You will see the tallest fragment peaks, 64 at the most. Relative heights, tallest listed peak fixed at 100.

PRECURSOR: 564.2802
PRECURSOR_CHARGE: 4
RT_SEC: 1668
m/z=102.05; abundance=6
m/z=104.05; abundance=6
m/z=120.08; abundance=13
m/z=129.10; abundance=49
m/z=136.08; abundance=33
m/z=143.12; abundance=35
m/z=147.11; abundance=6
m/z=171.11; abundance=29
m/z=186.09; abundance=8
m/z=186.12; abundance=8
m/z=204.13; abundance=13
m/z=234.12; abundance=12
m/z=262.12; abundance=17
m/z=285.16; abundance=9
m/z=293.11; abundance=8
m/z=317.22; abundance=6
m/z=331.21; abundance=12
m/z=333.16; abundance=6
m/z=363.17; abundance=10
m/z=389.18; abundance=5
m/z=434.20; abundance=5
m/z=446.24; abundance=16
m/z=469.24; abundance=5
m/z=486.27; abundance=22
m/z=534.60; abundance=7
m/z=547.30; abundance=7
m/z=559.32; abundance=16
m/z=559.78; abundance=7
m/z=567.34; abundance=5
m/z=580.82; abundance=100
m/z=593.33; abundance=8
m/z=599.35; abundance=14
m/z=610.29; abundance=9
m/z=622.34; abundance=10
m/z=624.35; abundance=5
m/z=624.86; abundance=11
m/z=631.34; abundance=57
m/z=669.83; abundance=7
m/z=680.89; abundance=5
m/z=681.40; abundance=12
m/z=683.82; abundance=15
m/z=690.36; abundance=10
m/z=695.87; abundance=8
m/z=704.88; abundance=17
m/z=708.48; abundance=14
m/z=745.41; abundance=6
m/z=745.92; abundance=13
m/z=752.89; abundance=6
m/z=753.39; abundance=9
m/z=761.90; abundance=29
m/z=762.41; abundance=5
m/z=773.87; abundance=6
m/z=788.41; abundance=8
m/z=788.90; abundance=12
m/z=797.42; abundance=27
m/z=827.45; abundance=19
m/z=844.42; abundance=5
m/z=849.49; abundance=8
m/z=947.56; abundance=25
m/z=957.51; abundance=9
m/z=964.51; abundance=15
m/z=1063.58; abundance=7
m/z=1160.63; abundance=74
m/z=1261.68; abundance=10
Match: AVRGEKYNDGEFPTMLDGVR (confidence 90%)
Elemental formula: C97H152N28O32S; Monoisotopic mass: 2253.0848 Da; Bonds covered: 7 of 19; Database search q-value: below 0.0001; Protein match: Oxidoreductase domain protein (Celly_1665, F0RAT3); Position in protein: 337-356; Species: Cellulophaga lytica; Precursor neutral mass: 2253.092 Da
What each peak is:
mz,ion
102.05,imm. E
104.05,imm. M
120.08,imm. F
136.08,imm. Y
143.12,a2
171.11,b2
331.21,y3
446.24,y4
559.32,y5
559.78,precursor-H2O++++
610.29,b11++
683.82,b12++
690.36,y6
773.87,b14-H2O++
Probable second peptide in the scan: VANFTPVDQKFEIGK/3 at m/z 564.97, with y1 147.11, y2 204.13, b3 285.16, y3 317.22, y5 593.33, b8 844.42, y7 849.49, y8 964.51, y9 1063.58, y10 1160.63, y11 1261.68

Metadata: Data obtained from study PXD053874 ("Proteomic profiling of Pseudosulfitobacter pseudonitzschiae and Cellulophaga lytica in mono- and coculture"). Species in the dataset: Cellulophaga lytica and Pseudosulfitobacter pseudonitzschiae. Experimental condition: material: cells from agar colonies; medium: RMAR agar (1.2% agar). The digest was prepared with trypsin. Fragmentation was carried out by HCD, with Orbitrap Exploris 480 as the instrument.